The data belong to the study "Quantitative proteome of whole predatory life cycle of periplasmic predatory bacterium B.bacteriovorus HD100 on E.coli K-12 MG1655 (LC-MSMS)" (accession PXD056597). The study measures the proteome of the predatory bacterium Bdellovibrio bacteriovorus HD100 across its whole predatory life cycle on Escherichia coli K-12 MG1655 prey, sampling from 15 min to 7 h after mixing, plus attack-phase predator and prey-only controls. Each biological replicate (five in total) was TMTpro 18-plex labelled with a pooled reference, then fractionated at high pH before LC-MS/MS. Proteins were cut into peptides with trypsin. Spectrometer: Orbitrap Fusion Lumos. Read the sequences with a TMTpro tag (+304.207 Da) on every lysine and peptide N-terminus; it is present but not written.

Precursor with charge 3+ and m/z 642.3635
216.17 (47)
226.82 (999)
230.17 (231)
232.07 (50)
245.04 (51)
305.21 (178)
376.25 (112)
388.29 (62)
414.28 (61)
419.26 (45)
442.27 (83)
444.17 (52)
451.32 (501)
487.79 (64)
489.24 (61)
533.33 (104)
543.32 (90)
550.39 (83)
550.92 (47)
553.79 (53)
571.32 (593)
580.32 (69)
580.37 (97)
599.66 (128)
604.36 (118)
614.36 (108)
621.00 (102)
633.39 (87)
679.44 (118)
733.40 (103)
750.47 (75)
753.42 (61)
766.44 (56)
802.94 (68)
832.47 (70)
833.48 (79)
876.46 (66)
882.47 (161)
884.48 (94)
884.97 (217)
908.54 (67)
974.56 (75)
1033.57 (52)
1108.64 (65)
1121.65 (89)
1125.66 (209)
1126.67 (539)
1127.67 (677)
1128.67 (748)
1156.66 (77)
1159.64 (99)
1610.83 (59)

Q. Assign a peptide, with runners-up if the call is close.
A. DRVVAEANWEK
Reliability: 0.95

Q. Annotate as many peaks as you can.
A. 571.32 [b8-H2O++], 451.32 [y1], 305.21 [cleaved tag], 1159.64 [b8], 580.37 [y2], 974.56 [b6], 580.32 [b8++], 487.79 [b6++], 753.42 [y10++], 766.44 [y3]

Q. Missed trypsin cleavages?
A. 1 in total, after R2.

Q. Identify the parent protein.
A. FusA/NodT family protein (Bd0707, Q6MPY1), residues 408 to 418.